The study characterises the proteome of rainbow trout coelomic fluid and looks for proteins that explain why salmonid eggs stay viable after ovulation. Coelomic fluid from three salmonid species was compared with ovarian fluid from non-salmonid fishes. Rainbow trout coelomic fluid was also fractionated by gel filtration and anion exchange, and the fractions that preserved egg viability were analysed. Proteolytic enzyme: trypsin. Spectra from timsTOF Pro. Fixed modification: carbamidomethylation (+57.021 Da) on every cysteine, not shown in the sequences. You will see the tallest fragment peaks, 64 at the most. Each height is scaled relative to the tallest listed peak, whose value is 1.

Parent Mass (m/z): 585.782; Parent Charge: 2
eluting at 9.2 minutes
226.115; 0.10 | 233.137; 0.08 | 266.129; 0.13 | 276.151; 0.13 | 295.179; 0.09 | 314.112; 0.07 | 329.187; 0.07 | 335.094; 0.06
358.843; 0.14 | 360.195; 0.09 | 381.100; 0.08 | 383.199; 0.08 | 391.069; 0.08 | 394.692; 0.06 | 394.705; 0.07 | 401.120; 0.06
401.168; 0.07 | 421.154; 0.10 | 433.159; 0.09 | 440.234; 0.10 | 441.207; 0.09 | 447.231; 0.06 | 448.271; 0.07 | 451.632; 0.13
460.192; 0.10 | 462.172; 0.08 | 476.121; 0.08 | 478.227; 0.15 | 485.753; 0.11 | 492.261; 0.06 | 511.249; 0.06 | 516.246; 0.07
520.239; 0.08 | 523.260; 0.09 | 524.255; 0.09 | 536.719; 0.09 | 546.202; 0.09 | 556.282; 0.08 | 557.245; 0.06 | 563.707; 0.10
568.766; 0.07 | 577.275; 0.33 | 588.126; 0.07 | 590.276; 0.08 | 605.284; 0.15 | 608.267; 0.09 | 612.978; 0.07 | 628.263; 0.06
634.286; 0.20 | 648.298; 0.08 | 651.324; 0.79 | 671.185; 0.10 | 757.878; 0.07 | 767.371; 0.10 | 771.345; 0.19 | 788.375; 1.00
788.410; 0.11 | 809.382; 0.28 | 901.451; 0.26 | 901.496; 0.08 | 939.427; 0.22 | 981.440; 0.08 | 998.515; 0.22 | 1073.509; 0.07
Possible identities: {"DGPIHQYQGR": "firm, 99%"}
Mods: none
Molecular formula: C50H75N17O16
Theoretical neutral mass: 1169.5578 Da
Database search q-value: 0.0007
Peak labels:
226.115; 0.10 = unassigned | 233.137; 0.08 = unassigned | 266.129; 0.13 = unassigned | 276.151; 0.13 = unassigned | 295.179; 0.09 = unassigned | 314.112; 0.07 = unassigned | 329.187; 0.07 = unassigned | 335.094; 0.06 = unassigned
358.843; 0.14 = unassigned | 360.195; 0.09 = y3 | 381.100; 0.08 = unassigned | 383.199; 0.08 = b4 | 391.069; 0.08 = unassigned | 394.692; 0.06 = y6^2 | 394.705; 0.07 = unassigned | 401.120; 0.06 = unassigned
401.168; 0.07 = unassigned | 421.154; 0.10 = unassigned | 433.159; 0.09 = unassigned | 440.234; 0.10 = unassigned | 441.207; 0.09 = unassigned | 447.231; 0.06 = unassigned | 448.271; 0.07 = unassigned | 451.632; 0.13 = unassigned
460.192; 0.10 = unassigned | 462.172; 0.08 = unassigned | 476.121; 0.08 = unassigned | 478.227; 0.15 = unassigned | 485.753; 0.11 = unassigned | 492.261; 0.06 = unassigned | 511.249; 0.06 = unassigned | 516.246; 0.07 = unassigned
520.239; 0.08 = b5 | 523.260; 0.09 = y4 | 524.255; 0.09 = unassigned | 536.719; 0.09 = unassigned | 546.202; 0.09 = unassigned | 556.282; 0.08 = unassigned | 557.245; 0.06 = int. HQYQ | 563.707; 0.10 = unassigned
568.766; 0.07 = unassigned | 577.275; 0.33 = parent-NH3^2 | 588.126; 0.07 = unassigned | 590.276; 0.08 = unassigned | 605.284; 0.15 = unassigned | 608.267; 0.09 = unassigned | 612.978; 0.07 = unassigned | 628.263; 0.06 = unassigned
634.286; 0.20 = y5-NH3 | 648.298; 0.08 = b6 | 651.324; 0.79 = y5 | 671.185; 0.10 = unassigned | 757.878; 0.07 = unassigned | 767.371; 0.10 = unassigned | 771.345; 0.19 = y6-NH3 | 788.375; 1.00 = y6
788.410; 0.11 = unassigned | 809.382; 0.28 = unassigned | 901.451; 0.26 = y7 | 901.496; 0.08 = unassigned | 939.427; 0.22 = b8 | 981.440; 0.08 = unassigned | 998.515; 0.22 = y8 | 1073.509; 0.07 = unassigned